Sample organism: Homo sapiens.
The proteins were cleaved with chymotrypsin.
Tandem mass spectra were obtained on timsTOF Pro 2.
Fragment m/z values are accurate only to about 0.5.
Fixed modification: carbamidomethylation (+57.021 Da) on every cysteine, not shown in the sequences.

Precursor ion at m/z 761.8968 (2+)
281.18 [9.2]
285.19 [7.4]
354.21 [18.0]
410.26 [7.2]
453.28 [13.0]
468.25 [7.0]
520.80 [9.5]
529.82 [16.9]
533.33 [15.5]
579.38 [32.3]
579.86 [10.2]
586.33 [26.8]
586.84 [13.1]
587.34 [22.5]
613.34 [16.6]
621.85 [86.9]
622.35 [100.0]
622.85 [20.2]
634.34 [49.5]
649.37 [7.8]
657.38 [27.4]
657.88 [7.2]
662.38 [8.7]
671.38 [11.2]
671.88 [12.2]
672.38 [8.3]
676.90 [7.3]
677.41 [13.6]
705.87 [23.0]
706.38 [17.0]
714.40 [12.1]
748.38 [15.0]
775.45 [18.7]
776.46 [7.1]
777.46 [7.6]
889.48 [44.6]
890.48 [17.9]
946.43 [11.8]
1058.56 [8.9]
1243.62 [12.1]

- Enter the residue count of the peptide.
  It has 14 residues.

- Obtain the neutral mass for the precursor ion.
  1521.779 Da, which is the difference m/z − 1.00728 multiplied by 2.

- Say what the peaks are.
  [(621.85, "b12^2+"), (634.34, "y6"), (889.48, "b8"), (586.33, "b11^2+"), (775.45, "b7"), (890.48, "b8 isotope"), (533.33, "b5"), (748.38, "y7"), (671.38, "b13^2+ or y13-H2O^2+"), (281.18, "y2"), (662.38, "b6"), (776.46, "b7 isotope")]

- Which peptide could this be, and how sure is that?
  YGKAIELNPANAVY [confident, 99%]

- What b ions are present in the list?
  b5, b6, b7, b8, b11 and b12.

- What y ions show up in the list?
  y2, y6 and y7.

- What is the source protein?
  Small glutamine-rich tetratricopeptide repeat-containing protein alpha (SGTA, O43765), residues 114 to 127.